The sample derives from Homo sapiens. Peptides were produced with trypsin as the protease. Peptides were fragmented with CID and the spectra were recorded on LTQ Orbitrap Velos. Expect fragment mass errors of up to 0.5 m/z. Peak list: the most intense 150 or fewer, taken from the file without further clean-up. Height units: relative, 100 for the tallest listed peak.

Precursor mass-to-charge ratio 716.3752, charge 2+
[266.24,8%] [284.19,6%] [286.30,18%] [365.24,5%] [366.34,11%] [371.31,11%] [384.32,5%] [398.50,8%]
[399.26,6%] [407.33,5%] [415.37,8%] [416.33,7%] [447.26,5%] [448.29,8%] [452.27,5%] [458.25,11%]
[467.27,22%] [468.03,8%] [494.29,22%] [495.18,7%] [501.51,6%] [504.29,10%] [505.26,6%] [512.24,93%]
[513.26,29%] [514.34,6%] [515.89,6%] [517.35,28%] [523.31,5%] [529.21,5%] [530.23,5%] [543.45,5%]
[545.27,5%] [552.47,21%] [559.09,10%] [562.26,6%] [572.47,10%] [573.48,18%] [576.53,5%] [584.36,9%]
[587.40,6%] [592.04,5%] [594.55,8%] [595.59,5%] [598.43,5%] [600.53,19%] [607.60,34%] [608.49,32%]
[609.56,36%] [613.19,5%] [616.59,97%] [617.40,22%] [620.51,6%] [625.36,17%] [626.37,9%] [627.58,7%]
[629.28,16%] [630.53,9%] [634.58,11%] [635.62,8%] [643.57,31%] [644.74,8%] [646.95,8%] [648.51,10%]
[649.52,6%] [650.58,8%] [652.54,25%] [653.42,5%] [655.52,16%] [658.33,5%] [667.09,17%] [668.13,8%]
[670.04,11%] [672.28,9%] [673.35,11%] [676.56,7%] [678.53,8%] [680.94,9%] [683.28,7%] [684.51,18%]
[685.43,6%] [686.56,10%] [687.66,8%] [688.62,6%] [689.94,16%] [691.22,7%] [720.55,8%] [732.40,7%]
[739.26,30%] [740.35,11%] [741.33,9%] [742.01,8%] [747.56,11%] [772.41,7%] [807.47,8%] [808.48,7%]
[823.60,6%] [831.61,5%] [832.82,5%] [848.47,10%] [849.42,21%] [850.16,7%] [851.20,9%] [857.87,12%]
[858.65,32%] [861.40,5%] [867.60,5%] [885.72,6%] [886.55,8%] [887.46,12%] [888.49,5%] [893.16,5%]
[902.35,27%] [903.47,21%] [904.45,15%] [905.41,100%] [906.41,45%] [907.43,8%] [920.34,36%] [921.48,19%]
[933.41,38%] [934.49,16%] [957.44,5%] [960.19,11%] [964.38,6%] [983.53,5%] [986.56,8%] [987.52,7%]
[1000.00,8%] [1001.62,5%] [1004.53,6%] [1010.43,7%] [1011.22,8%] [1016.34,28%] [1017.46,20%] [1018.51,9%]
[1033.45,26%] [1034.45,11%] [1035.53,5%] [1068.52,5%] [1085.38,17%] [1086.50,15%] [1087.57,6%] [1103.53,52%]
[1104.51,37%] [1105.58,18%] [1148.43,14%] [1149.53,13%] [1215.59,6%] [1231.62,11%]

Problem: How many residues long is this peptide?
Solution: Peptide length = 12 residues.

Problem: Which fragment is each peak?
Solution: 284.19 = y2 +HK, 512.24 = y4 +PM, 625.36 = y5 +L, 739.26 = y6 +N, 902.35 = y7 +Y, 1016.34 = y8 +N, 1103.53 = y9 +S, 1231.62 = y10 +K, 616.59 = y10^2, 920.34 = b8, 1148.43 = b10 +PM, 643.57 = b11^2 +H, 626.37 = y5+i, 740.35 = y6+i, 921.48 = b8+i, 1104.51 = y9+i

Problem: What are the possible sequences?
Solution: SLKSNYNLPMHK (prob. 0.99)

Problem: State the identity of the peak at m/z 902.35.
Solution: The ion y7 accounts for m/z 902.35: the last 7 residues (YNLPMHK), charge 1+.

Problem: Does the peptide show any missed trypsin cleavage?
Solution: The missed-cleavage count is 1, with no cut after K3.

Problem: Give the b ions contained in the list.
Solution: b8, b10 and b11.

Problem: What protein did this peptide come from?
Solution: Large ribosomal subunit protein uL4 (RPL4, P36578), residues 272 to 283.